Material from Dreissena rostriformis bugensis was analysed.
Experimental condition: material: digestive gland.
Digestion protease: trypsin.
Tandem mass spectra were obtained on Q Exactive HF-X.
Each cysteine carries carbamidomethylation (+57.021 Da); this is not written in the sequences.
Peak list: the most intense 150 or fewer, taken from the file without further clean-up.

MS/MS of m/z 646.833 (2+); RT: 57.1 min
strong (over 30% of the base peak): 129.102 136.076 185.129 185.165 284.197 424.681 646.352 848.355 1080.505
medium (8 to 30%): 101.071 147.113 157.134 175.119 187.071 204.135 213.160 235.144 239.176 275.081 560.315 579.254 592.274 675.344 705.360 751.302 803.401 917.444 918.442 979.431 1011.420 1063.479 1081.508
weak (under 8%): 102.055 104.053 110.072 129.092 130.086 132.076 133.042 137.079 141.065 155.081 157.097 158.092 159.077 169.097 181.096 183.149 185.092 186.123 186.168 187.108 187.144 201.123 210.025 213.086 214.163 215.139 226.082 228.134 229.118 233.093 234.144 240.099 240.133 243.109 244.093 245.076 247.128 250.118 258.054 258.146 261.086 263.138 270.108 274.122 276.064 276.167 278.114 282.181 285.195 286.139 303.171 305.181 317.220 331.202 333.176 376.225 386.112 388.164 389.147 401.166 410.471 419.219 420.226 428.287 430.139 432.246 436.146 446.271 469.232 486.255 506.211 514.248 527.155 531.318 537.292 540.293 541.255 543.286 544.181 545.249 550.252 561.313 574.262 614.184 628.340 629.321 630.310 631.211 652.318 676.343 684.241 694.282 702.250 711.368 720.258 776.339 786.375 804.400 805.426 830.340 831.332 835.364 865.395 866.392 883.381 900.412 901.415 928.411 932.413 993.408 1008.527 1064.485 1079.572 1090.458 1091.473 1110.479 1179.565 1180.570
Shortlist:
- IVYNQDNGLTR, probability 99%
Mods: none
Explained intensity: 32%
Cleavages seen: 9 of 10
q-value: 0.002
Source protein: Large ribosomal subunit protein uL4 C-terminal domain-containing protein (DPMN_106586, A0A9D4QJX5)
Protein positions: 207-217
Observed mass: 1291.651 Da
Cleavage: one end was not made by the enzyme
Stretches of unproven order: G8-L9
Peak annotations: 101.07 imm Q | 136.08 imm Y | 137.08 imm Y isotope | 158.09 y1-NH3 | 175.12 y1 | 185.17 a2 | 186.17 a2 isotope | 213.16 b2 | 214.16 b2 isotope | 276.17 y2 | 376.23 b3 | 446.27 y4 | 543.29 y5-NH3 | 560.32 y5 | 561.31 y5 isotope | 675.34 y6 | 676.34 y6 isotope | 786.38 y7-NH3 | 803.40 y7 | 804.40 y7 isotope | 900.41 y8-NH3 | 901.42 y8-NH3 isotope | 917.44 y8 | 918.44 y8 isotope | 1063.48 y9-NH3 | 1064.49 y9-NH3 isotope | 1080.51 y9 | 1081.51 y9 isotope | 1179.57 y10 | 1180.57 y10 isotope